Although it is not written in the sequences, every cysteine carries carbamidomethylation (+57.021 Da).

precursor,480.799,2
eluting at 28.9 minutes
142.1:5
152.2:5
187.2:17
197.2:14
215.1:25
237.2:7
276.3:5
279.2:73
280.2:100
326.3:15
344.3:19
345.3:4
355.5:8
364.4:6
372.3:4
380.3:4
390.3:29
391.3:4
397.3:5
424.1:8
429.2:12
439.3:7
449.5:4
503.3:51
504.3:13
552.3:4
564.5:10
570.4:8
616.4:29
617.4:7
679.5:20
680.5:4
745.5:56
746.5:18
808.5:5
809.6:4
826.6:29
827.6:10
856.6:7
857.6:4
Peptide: K(+6.02)FDVQLAK(+6.02)
Est. probability: 0.55
Other contenders: nothing close
Fragment ions:
- 564.5: y5
- 679.5: y6
- 826.6: y7
- 397.3: b3
- 380.3: b3-NH3
- 680.5: y6 13C
- 827.6: y7 13C

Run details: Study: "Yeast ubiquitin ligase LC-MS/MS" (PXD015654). This one is from Saccharomyces cerevisiae. Conditions of this sample: material: cells; medium: synthetic complete medium (SILAC light/heavy); time: early logarithmic phase. Proteolysis: trypsin. Spectra were recorded on LTQ Orbitrap Velos using CID fragmentation. Fragment tolerance: 0.5 m/z.